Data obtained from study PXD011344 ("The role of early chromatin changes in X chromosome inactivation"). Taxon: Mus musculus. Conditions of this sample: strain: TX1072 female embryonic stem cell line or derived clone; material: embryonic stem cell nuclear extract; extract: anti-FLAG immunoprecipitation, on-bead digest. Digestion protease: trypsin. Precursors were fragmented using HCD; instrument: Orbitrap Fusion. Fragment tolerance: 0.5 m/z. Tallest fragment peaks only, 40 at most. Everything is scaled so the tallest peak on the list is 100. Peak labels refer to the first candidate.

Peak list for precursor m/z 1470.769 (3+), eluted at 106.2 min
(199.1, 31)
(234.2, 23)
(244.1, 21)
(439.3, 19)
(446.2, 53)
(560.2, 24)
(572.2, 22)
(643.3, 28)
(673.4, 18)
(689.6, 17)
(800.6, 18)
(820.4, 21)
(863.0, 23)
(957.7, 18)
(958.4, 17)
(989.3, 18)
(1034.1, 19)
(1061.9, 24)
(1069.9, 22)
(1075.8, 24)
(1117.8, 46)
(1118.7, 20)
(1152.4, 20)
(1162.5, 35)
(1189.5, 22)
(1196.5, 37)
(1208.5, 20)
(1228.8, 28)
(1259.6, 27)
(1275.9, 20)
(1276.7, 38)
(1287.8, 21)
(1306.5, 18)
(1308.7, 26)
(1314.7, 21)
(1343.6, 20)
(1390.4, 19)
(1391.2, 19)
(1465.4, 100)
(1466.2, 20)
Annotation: 234.2 y2; 446.2 y4; 560.2 y5; 673.4 y6; 820.4 y7; 1228.8 y11; 1162.5 y19++; 1390.4 y36+++; 1343.6 b24-H2O++
Call: QIIDQDKHALLDVTPNAVDRLNYAQWYPIVVFLNPDSK selected as M+1
Certainty: 0.40
Close rivals: n/a